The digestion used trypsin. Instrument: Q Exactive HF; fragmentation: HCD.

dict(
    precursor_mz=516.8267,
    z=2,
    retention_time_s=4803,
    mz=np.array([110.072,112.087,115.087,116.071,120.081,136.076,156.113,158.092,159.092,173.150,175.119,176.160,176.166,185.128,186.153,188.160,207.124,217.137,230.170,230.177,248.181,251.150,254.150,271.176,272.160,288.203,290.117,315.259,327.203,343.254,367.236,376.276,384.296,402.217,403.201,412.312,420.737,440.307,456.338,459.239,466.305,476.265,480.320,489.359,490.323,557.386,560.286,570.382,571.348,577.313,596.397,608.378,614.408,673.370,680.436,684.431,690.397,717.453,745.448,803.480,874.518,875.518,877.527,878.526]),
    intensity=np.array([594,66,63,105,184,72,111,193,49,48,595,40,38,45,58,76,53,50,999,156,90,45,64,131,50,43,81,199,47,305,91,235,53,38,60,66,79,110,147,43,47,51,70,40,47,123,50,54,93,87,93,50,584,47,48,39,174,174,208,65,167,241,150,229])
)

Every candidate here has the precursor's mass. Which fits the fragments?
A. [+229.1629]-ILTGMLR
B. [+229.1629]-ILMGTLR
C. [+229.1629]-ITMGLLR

Choose A, [+229.1629]-ILTGMLR. The b and y ion matches total 10 for A, 7 for B and 5 for C.

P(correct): 0.99
Peak assignments:
- 112.09: imm(R-NH3)
- 158.09: y1-NH3
- 175.12: y1
- 230.17: tag ion
- 254.15: LTG-H2O internal
- 271.18: y2-NH3
- 272.16: LTG internal
- 288.20: y2
- 290.12: TGM internal
- 315.26: a1
- 343.25: b1
- 402.22: y3-NH3
- 403.20: LTGM internal
- 456.34: b2
- 459.24: y4-NH3
- 476.27: y4
- 557.39: b3
- 560.29: y5-NH3
- 577.31: y5
- 596.40: b4-H2O
- 614.41: b4
- 673.37: y6-NH3
- 690.40: y6
- 717.45: a5
- 745.45: b5